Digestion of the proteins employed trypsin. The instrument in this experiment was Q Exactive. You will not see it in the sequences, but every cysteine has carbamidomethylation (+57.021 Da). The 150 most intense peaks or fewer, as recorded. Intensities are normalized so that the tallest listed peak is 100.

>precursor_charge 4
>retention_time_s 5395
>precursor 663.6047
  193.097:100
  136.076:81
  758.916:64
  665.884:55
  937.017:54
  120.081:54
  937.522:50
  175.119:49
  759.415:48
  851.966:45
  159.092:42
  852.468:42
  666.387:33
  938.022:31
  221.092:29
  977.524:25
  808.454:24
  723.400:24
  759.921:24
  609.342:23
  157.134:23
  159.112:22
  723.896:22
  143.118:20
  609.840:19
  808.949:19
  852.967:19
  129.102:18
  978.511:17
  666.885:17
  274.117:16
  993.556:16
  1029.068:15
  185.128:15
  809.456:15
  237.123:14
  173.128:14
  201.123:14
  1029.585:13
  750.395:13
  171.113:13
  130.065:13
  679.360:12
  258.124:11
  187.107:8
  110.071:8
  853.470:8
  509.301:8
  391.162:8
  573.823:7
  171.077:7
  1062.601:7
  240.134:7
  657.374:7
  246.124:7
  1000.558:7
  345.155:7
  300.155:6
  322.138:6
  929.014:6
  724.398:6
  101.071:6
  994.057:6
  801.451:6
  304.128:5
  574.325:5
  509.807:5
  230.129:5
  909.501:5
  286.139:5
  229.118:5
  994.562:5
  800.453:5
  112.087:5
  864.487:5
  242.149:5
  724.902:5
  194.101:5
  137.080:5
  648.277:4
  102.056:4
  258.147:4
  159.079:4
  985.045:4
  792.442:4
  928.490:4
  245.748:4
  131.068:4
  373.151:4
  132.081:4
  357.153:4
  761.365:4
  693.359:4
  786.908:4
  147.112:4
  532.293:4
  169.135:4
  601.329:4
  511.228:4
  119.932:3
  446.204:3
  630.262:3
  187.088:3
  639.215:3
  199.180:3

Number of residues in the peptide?
It has 24 residues.

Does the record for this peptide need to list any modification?
No, nothing to report.

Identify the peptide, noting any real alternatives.
GYTSWAIGLSVADLAESIMKNLRR (0.99)

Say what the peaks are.
  102.056 imm(E)
  112.087 imm(R-NH3)
  136.076 imm(Y)
  137.080 imm(Y) iso1
  143.118 int. IG-CO
  157.134 int. AI-CO
  159.092 imm(W)
  159.112 int. SV-CO
  171.113 int. IG
  173.128 int. LS-CO
  175.119 y1
  185.128 int. AI
  187.107 int. SV
  193.097 a2
  194.101 a2 iso1
  201.123 int. LS
  221.092 b2
  229.118 int. DL
  230.129 int. WA-CO
  240.134 int. GLS-H2O
  242.149 int. AIG
  246.124 int. SW-CO
  258.124 int. WA
  258.147 int. GLS
  274.117 int. SW
  286.139 int. VAD
  300.155 int. ADL
  304.128 b3-H2O
  322.138 b3
  345.155 int. SWA
  391.162 b4-H2O
  446.204 int. TSWA
  509.301 y8 2+
  509.807 y8 2+ iso1
  573.823 y9 2+
  574.325 y9 2+ iso1
  609.342 y10 2+
  609.840 y10 2+ iso1
  648.277 b6-H2O
  657.374 y11-NH3 2+
  665.884 y11 2+
  666.387 y11 2+ iso1
  666.885 y11 2+ iso2
  723.400 y12 2+
  723.896 y12 2+ iso1
  724.398 y12 2+ iso2
  724.902 y12 2+ iso3
  750.395 y13-NH3 2+
  758.916 y13 2+
  759.415 y13 2+ iso1
  759.921 y13 2+ iso2
  761.365 b7-H2O
  800.453 y6-NH3
  808.454 y14 2+
  808.949 y14 2+ iso1
  809.456 y14 2+ iso2
  851.966 y15 2+
  852.468 y15 2+ iso1
  852.967 y15 2+ iso2
  853.470 y15 2+ iso3
  937.017 y17 2+
  937.522 y17 2+ iso1
  938.022 y17 2+ iso2
  985.045 y18-NH3 2+
  993.556 y18 2+
  994.057 y18 2+ iso1
  994.562 y18 2+ iso2